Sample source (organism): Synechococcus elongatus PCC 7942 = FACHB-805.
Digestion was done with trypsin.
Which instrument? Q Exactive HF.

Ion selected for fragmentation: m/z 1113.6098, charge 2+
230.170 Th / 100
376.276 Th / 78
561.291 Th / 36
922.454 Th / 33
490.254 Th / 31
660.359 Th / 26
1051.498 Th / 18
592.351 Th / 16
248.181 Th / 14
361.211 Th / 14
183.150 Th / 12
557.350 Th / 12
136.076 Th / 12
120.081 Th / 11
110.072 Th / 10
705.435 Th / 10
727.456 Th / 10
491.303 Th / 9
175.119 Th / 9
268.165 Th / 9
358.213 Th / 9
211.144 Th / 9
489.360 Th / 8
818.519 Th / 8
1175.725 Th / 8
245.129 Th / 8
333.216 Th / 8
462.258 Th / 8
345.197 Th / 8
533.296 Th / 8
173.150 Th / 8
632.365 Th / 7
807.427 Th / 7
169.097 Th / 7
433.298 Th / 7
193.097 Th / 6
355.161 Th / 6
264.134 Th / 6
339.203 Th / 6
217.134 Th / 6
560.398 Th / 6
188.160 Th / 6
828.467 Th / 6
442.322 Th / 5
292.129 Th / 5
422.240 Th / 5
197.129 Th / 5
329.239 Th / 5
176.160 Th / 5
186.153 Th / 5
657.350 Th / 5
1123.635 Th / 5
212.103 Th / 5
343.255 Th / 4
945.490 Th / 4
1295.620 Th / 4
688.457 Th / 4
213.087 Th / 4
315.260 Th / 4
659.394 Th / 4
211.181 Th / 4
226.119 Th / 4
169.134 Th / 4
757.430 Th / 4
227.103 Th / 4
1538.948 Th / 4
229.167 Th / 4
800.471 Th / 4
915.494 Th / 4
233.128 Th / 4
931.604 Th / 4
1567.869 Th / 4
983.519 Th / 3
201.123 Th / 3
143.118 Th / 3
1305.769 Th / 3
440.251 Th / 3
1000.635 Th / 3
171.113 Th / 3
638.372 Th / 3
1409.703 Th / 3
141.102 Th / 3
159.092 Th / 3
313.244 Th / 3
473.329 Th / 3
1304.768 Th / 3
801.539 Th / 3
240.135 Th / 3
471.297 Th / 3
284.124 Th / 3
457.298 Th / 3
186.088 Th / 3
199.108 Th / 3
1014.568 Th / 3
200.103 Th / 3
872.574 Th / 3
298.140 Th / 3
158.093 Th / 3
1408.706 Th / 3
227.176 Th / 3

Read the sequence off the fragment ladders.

The precursor ion at m/z 1113.6098 carries charge 2+, so its neutral mass is 2225.205 Da.

We read the y series from the C-terminus, starting from water plus a proton (19.018):
y1 376.276: +357.258 = K(+229.16)
y2 491.303: +115.027 = D
y3 592.351: +101.048 = T
y4 705.435: +113.084 = L/I
y5 818.519: +113.084 = L/I
y6 931.604: +113.085 = L/I
y8 1175.725: +244.121 = perhaps F + P, or L/I + M (order unknown)
y9 1304.768: +129.043 = E
From the final y ion to the full peptide (MH+): 921.44 = a stretch of undetermined residues

b ions read from the N-terminal end; the starting point is a proton (1.007):
b1 361.211: +360.204 = M with the terminal +229.16
b2 490.254: +129.043 = E
b3 561.291: +71.037 = A
b4 660.359: +99.068 = V
b5 807.427: +147.068 = F
b6 922.454: +115.027 = D
b7 1051.498: +129.044 = E
b9 1295.620: +244.122 = perhaps F + P, or L/I + M (order unknown)
b10 1408.706: +113.086 = L/I

These singly charged ions give only part of the sequence: (tmt)-MEAVFDE<244.122>LLLTDK(tmt). Each L may be isoleucine.

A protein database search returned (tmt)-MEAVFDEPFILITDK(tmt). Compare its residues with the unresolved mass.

244.122 Da is PF, whose residues add up to 244.121.
Total: 2225.206 Da calculated, 2225.205 Da from the precursor.

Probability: 99%
Marked peaks:
  120.081 imm. F
  143.118 int. AV-CO
  171.113 int. AV
  199.108 int. EP-CO
  217.134 int. PF-CO
  227.103 int. EP
  227.176 int. IL
  230.170 whole tag
  245.129 int. PF
  333.216 a(1)
  358.213 int. PFI
  361.211 b(1)
  376.276 y(1)
  462.258 a(2)
  471.297 int. PFIL
  490.254 b(2)
  491.303 y(2)
  533.296 a(3)
  561.291 b(3)
  592.351 y(3)
  632.365 a(4)
  660.359 b(4)
  705.435 y(4)
  807.427 b(5)
  818.519 y(5)
  922.454 b(6)
  931.604 y(6)
  1051.498 b(7)
  1175.725 y(8)
  1295.620 b(9)
  1304.768 y(9)
  1305.769 y(9) iso1
  1408.706 b(10)
  1409.703 b(10) iso1